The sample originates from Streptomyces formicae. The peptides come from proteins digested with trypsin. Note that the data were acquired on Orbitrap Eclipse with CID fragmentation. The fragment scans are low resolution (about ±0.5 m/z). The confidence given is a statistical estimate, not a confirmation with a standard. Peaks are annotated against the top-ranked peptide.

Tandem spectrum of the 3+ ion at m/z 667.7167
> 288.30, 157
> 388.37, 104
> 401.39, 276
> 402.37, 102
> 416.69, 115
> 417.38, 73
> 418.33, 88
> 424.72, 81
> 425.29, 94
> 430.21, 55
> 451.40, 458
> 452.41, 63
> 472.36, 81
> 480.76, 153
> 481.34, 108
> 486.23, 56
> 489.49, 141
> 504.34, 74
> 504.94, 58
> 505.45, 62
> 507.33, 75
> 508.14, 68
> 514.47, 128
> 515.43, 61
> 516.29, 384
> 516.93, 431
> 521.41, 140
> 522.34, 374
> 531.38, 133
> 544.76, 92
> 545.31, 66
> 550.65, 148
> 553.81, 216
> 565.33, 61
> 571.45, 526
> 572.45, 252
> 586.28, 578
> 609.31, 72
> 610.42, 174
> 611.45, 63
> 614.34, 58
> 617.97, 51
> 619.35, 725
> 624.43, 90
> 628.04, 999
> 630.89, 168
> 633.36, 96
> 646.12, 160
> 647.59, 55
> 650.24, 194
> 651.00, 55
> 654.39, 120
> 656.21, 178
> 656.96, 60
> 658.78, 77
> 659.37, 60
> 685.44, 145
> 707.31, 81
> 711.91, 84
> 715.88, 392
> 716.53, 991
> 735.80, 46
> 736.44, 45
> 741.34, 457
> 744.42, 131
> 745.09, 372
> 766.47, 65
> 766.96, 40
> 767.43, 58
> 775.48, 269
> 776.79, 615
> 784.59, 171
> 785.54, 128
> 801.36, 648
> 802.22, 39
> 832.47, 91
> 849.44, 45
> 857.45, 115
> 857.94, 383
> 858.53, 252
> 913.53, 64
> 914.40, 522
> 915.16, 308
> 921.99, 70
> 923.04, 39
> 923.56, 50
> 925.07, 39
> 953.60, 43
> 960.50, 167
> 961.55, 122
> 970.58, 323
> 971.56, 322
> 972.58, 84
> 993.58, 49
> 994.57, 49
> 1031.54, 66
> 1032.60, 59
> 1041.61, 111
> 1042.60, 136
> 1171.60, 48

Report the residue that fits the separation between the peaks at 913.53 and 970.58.
Between the peaks lies a gap of 57.05, matching glycine (G), for which the residue mass is 57.02.

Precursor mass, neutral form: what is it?
That works out to 2000.128 Da: (m/z − 1.00728) × 3.

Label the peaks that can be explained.
288.30 y2+ +LR, 401.39 y3+ +L, 514.47 y4+ +L, 571.45 y5+ +G, 784.59 y7+ +NV, 913.53 y8+ +E, 970.58 y9+ +G, 1041.61 y10+ +A, 521.41 y10++, 418.33 b1+ +[TMTpro]-L, 531.38 b2+ +L, 775.48 b4+ +DE, 832.47 b5+ +G, 960.50 b6+ +Q, 1031.54 b7+ +A, 544.76 b8++ +G, 609.31 b9++ +E, 715.88 b11++ +NV, 744.42 b12++ +G, 801.36 b13++ +L, 857.94 b14++ +L, 914.40 b15++ +L, 402.37 y3+ M+1, 572.45 y5+ M+1, 961.55 b6+ M+1

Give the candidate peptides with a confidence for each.
[TMTpro]-LLDEGQAGENVGLLLR
Probability correct: 0.99

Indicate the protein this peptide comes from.
Elongation factor Tu (tuf, A0A291QDM5), residues 268 to 283.

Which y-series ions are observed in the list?
y2, y3, y4, y5, y7, y8, y9 and y10.

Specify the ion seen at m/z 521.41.
Peak m/z 521.41 -> y10++: the last 10 residues (AGENVGLLLR), charge 2+.